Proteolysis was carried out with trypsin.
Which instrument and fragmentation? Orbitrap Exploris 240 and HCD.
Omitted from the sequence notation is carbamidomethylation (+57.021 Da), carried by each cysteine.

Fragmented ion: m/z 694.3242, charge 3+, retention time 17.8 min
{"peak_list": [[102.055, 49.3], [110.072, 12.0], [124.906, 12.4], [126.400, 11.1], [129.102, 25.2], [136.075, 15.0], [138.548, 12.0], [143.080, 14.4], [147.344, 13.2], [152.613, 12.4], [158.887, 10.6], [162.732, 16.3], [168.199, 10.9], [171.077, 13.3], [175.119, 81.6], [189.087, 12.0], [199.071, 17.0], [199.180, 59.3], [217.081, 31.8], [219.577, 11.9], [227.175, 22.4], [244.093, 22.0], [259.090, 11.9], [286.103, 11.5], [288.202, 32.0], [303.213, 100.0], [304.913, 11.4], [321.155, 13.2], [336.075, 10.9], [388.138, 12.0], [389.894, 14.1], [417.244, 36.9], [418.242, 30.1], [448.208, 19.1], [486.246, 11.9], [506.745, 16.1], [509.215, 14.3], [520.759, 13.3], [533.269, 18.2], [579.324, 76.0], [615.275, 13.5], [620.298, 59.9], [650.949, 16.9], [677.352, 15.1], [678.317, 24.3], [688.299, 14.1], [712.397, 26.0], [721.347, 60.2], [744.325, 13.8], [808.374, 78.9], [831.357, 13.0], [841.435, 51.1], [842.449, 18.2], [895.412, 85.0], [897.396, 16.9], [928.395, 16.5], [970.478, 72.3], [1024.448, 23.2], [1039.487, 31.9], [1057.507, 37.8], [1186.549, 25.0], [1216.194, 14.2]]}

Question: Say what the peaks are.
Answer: 175.119 [y1], 303.213 [y2], 418.242 [y3], 533.269 [y4], 620.298 [y5], 721.347 [y6], 808.374 [y7], 895.412 [y8], 448.208 [y8++], 1024.448 [y9], 227.175 [b2], 712.397 [b6], 841.435 [b7], 970.478 [b8], 1057.507 [b9], 1186.549 [b10], 1039.487 [b9-H2O], 199.180 [a2], 171.077 [int(ST-H2O)], 189.087 [int(ST)], 199.071 [int(ES-H2O)], 217.081 [int(ES)], 259.090 [int(EE)], 102.055 [imm(E)]

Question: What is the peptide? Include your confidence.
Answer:
1. LLAREEEESESSTSDDKR (0.99)

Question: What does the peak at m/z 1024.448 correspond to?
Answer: m/z: 1024.448 | Ion: y9 | Description: the last 9 residues (ESSTSDDKR), charge 1+

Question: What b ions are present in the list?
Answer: b2, b6, b7, b8, b9 and b10.

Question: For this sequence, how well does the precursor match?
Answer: Since the calculated m/z is 694.3258, the error works out to -2.3 ppm.